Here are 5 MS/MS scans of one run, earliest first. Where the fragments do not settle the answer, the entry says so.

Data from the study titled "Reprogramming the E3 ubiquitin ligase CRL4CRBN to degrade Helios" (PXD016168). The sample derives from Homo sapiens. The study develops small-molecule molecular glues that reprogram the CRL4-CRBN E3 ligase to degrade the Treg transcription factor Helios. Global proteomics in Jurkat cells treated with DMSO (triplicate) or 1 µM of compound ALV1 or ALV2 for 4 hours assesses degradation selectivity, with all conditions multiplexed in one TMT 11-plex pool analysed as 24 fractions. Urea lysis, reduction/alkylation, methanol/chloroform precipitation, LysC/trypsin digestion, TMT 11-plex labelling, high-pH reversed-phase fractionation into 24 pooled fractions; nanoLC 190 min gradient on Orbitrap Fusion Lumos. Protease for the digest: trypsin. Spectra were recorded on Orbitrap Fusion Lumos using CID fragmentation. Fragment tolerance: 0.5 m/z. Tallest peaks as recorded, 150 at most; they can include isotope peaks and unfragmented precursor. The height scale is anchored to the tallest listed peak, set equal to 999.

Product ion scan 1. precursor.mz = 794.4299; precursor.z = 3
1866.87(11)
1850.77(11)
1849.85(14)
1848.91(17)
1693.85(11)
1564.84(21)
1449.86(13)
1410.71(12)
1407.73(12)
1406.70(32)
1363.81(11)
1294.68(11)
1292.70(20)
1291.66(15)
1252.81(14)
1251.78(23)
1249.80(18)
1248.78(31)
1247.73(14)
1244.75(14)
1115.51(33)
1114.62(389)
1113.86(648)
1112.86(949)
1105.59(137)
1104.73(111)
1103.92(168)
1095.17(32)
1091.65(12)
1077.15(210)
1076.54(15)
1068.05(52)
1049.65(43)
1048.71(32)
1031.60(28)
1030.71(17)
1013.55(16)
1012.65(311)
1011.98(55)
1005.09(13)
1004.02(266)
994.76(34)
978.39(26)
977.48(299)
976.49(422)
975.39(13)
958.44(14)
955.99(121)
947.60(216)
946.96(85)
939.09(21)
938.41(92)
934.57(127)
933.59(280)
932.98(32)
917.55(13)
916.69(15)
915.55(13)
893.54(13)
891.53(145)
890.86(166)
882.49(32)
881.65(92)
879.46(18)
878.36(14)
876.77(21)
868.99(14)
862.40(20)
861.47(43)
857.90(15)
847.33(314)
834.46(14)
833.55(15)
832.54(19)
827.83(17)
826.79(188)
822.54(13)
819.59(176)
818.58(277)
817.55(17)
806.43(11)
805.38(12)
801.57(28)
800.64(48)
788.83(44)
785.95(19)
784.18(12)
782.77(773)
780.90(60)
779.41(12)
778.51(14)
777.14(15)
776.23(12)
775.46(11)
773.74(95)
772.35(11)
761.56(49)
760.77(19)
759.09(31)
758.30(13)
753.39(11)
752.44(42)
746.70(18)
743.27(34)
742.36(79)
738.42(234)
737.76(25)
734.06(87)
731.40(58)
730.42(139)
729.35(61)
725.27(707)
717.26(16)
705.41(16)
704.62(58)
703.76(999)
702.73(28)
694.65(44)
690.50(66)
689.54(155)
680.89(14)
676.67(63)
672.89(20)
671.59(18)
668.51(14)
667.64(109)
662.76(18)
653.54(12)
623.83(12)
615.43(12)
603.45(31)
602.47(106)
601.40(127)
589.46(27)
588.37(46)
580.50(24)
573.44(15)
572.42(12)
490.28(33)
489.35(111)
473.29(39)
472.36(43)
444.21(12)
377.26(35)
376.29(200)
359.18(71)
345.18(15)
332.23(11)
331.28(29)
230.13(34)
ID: (+229.16)-ELQ(+0.98)EMDK(+229.16)DDESLIK(+229.16) (probable, 95%)
Elemental formula: C94[13C]12H176N19[15N]3O36S
Precursor error: +1.1 ppm
Residues the ladder does not order: none
Ions assigned:
a1 331.28
b1 359.18
y1 376.29
y1 M+1 377.26
y2 489.35
y2 M+1 490.28
b3 601.40
y3 602.47
y3 M+1 603.45
b7++ 667.64
y4 689.54
y4 M+1 690.50
y8++ 703.76
b8++ 725.27
b4 730.42
b4 M+1 731.40
b9-H2O++ or b9-NH3++ 773.74
b9++ 782.77
y5-H2O 800.64
y5 818.58
y5 M+1 819.59
y10++ 826.79
b10++ 847.33
b5 861.47
b5 M+1 862.40
b11-H2O++ 881.65
b11++ or y11++ 890.86
y6 933.59
y6 M+1 934.57
b12-H2O++ or b12-NH3++ 938.41
b12++ 946.96
y12++ 955.99
b6 976.49
b6 M+1 977.48
y13++ 1011.98
y7-NH3 1031.60
y7 1048.71

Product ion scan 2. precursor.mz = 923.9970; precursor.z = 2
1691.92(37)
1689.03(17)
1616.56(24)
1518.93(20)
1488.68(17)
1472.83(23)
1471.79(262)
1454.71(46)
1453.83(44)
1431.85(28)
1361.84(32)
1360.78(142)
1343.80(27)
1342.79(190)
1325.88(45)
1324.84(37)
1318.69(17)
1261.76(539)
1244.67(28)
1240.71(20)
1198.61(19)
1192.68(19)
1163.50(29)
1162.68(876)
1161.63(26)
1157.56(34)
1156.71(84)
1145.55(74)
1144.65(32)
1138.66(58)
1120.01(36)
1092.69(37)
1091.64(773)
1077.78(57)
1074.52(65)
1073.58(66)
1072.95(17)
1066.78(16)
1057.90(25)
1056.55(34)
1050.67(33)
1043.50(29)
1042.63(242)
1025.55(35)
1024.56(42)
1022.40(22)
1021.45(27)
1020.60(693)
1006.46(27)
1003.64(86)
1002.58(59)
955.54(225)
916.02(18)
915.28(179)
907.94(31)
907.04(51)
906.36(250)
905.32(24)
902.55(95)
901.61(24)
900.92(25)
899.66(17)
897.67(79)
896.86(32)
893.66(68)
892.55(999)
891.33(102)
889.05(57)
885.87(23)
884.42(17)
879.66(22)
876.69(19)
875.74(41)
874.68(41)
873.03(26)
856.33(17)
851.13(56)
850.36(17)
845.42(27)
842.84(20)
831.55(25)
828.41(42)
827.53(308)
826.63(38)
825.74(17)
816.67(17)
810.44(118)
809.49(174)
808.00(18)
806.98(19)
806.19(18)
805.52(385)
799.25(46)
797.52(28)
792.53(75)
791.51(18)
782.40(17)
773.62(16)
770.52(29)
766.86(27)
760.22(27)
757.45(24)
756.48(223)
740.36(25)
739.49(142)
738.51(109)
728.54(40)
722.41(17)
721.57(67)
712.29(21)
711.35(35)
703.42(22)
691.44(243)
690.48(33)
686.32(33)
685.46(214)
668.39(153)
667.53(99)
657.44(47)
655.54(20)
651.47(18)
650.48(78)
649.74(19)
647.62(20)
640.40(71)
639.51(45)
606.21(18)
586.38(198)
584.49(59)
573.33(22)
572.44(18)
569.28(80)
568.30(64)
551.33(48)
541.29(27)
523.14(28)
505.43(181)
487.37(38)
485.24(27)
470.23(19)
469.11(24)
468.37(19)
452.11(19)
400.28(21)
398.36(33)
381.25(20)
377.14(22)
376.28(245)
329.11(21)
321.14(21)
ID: TNLSAVVAAQSNWEK(+229.16) (secure, 99%)
Elemental formula: C78[13C]4H132N21[15N]O26
Precursor error: +0.4 ppm
Residues the ladder does not order: T1-S4
Ions assigned:
y1 376.28
y1 M+1 377.14
b4-H2O 398.36
y2 505.43
b6-H2O 568.30
b6-NH3 569.28
b6 586.38
a7 657.44
b7-H2O 667.53
b7-NH3 668.39
b7 685.46
b7 M+1 686.32
y3 691.44
a8 728.54
b8-H2O 738.51
b8-NH3 739.49
b8-NH3 M+1 740.36
b8 756.48
b8 M+1 757.45
y4 805.52
b9-H2O 809.49
b9 827.53
b9 M+1 828.41
y5 892.55
y5 M+1 893.66
parent-H2O++ 915.28
b10 955.54
y6-H2O 1002.58
y6-NH3 1003.64
y6 1020.60
y6 M+1 1021.45
b11-H2O 1024.56
b11 1042.63
b11 M+1 1043.50
y7-H2O 1073.58
y7 1091.64
y7 M+1 1092.69
b12-H2O 1138.66
y8-H2O 1144.65
b12 1156.71
b12 M+1 1157.56
y8 1162.68
y8 M+1 1163.50
y9-NH3 1244.67
y9 1261.76
b13 or y10-H2O 1342.79
y10 1360.78
y10 M+1 1361.84
y11 1431.85
b14-H2O 1453.83
b14-NH3 1454.71
b14 1471.79
b14 M+1 1472.83

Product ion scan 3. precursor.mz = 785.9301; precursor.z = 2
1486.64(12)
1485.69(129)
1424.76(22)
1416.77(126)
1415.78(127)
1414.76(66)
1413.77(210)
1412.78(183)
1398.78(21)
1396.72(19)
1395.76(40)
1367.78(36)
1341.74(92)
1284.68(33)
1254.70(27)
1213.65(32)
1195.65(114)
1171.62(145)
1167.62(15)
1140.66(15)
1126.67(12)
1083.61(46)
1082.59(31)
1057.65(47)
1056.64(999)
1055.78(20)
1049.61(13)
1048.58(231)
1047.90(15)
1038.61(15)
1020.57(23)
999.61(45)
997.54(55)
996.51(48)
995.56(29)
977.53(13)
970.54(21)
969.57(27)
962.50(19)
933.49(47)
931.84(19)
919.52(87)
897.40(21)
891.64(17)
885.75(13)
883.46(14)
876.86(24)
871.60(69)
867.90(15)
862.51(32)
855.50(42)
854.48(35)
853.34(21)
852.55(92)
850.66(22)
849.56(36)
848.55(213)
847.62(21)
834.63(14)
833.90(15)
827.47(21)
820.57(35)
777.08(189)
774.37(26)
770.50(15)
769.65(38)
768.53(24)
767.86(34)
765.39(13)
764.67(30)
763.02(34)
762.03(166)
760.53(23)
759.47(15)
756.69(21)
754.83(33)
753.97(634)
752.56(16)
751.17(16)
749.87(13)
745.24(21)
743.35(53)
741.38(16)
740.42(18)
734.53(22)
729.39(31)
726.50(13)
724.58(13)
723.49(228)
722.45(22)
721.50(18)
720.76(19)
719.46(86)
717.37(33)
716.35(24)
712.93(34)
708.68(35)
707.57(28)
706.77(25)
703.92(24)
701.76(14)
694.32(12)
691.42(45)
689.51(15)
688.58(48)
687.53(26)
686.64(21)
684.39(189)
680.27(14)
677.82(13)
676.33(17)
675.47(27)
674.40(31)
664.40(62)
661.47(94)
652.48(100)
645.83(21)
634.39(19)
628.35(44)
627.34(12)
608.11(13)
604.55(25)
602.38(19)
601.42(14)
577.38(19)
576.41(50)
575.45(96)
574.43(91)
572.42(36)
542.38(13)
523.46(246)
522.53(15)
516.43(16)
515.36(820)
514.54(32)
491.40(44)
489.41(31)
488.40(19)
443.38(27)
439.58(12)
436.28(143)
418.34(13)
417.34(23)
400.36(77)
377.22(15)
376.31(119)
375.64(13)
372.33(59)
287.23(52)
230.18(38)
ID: (+229.16)-GIN(+0.98)GFEAEFK(+229.16) (secure, 99%)
Elemental formula: C67[13C]8H113N13[15N]2O21
Precursor error: +0.8 ppm
Residues the ladder does not order: none
Ions assigned:
b1 287.23
a2 372.33
y1 376.31
y1 M+1 377.22
b2 400.36
b3 515.36
b3 M+1 516.43
y2 523.46
b4 572.42
y3 652.48
a5 691.42
b5 719.46
y4 723.49
y4 M+1 724.58
parent-H2O++ 777.08
b6 848.55
b6 M+1 849.56
y5 852.55
b7 919.52
y6 999.61
a8 1020.57
b8 1048.58
b8 M+1 1049.61
y7 1056.64
y7 M+1 1057.65
y8 1171.62
b9 1195.65
y9 1284.68

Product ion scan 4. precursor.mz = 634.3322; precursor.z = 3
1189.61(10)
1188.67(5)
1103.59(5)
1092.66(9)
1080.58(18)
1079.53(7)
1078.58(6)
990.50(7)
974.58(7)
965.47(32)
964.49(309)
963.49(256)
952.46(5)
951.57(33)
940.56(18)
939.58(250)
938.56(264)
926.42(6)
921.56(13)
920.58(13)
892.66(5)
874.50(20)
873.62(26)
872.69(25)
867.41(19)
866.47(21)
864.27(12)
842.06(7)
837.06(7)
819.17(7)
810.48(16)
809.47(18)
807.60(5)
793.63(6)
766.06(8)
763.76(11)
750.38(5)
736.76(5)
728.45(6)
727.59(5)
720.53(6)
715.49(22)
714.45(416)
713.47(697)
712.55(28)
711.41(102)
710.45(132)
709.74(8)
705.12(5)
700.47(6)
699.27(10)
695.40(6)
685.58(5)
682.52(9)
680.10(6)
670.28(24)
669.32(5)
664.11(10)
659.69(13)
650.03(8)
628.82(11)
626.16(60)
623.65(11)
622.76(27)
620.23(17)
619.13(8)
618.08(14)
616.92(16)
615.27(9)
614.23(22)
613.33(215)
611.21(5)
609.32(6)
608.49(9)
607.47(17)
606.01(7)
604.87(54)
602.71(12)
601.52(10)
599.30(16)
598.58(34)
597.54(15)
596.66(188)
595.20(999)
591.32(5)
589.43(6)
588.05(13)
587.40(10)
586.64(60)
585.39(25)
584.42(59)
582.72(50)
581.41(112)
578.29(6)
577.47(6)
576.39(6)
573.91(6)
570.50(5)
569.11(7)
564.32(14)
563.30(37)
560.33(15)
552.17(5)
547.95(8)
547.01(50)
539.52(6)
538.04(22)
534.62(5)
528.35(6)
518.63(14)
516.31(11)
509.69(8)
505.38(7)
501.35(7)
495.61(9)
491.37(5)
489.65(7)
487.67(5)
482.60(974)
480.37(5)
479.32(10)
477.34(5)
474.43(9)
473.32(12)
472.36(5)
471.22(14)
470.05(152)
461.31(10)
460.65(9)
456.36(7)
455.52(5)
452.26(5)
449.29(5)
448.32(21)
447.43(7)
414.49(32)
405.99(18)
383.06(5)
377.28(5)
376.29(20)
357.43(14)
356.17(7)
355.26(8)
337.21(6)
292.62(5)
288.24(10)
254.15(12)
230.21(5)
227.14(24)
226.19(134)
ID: (+229.16)-PSGLEPQPGVFDC(+57.02)LR (secure, 99%)
Elemental formula: C81[13C]4H134N21[15N]O25S
Precursor error: +1.7 ppm
Residues the ladder does not order: P1-L4, P6-Q7, G9-V10, C13-R15
Ions assigned:
y3 448.32
y3 M+1 449.29
b7++ 470.05
y8++ 482.60
y4 563.30
y4 M+1 564.32
b4 584.42
b4 M+1 585.39
y10++ 595.20
b10++ 596.66
y5 710.45
b5 713.47
b5 M+1 714.45
y7 866.47
b7 938.56
y8 963.49

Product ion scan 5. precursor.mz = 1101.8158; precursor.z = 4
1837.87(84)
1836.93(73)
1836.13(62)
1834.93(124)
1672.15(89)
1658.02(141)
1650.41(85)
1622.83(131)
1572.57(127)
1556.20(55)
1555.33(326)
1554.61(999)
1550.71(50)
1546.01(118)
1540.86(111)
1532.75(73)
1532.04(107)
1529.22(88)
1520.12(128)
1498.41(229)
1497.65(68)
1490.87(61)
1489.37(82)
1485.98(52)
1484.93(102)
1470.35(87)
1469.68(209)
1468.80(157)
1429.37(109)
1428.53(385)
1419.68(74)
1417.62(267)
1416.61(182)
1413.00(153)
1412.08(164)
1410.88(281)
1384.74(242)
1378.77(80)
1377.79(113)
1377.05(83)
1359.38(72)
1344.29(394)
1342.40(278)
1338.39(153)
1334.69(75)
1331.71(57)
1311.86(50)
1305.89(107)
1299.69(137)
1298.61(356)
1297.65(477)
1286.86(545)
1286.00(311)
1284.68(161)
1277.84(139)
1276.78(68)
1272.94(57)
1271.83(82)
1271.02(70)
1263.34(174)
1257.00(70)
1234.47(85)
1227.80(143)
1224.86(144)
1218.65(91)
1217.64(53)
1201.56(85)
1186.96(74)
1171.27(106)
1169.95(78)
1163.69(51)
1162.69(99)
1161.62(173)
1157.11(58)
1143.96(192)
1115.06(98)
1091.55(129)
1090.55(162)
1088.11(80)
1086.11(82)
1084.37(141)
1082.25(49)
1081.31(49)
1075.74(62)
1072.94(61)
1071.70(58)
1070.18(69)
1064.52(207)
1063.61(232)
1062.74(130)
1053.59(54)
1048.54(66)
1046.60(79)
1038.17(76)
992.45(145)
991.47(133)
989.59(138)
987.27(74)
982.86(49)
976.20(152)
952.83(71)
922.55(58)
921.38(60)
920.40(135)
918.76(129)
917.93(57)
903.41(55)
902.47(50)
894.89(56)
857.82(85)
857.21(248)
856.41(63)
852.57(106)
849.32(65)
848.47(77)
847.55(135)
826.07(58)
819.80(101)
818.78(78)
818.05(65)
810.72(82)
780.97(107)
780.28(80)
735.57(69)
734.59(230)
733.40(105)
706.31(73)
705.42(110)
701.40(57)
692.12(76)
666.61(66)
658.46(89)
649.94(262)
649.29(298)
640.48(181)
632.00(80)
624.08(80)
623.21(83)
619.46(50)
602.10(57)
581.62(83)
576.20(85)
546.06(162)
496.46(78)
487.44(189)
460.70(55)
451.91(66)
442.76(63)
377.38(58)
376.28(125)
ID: (+229.16)-TGGMEGGTAVATSSLTADNDFK(+229.16)PVGIGLPHSEN(+0.98)NQDK(+229.16) (uncertain, 55%); (+229.16)-TGGMEGGTAVATSSLTADN(+0.98)DFK(+229.16)PVGIGLPHSENNQDK(+229.16) (outside chance, 15%); (+229.16)-TGGMEGGTAVATSSLTADNDFK(+229.16)PVGIGLPHSENN(+0.98)QDK(+229.16) (outside chance, 10%); (+229.16)-TGGMEGGTAVATSSLTADNDFK(+229.16)PVGIGLPHSENNQDK(+229.16) picked at isotope +1 (outside chance, 5%)
Ions assigned (best match):
y1 376.28
b4 576.20
y3 619.46
y9++ 649.94
b5 705.42
y4 733.40
b8-H2O 902.47
b8 920.40
b8 M+1 921.38
b19++ 976.20
b9 991.47
b10 1090.55
b10 M+1 1091.55
b11 1161.62
b11 M+1 1162.69
y8 1201.56
b33+++ 1224.86
y18++ 1227.80
y19++ 1284.68
b22++ 1286.00
b13-H2O 1331.71
y20++ 1342.40
y21++ 1377.79
y22++ 1428.53
y11 or b26++ 1468.80
y23++ 1484.93
y27++ 1658.02
y15 1834.93